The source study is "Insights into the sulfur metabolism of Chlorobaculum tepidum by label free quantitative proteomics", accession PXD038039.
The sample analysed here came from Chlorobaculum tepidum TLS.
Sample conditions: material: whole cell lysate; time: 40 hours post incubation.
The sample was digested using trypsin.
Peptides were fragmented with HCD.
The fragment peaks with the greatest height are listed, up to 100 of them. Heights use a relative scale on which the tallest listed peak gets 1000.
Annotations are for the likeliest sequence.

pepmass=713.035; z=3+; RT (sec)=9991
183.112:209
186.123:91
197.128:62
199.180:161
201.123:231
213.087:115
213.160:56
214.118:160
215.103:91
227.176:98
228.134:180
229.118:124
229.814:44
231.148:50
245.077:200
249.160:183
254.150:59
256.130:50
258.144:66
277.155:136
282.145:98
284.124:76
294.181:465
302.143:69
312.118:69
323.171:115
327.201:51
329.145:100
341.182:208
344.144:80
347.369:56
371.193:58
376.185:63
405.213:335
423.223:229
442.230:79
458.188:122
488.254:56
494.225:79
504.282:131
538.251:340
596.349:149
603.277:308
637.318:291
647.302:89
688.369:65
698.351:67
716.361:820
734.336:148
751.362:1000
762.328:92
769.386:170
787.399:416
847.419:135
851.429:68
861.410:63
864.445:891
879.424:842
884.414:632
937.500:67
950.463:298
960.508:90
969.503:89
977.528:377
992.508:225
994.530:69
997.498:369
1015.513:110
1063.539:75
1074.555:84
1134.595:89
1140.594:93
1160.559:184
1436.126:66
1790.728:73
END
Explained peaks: none made
Sequences that fit: no confident match
Observed mass: 2136.083 Da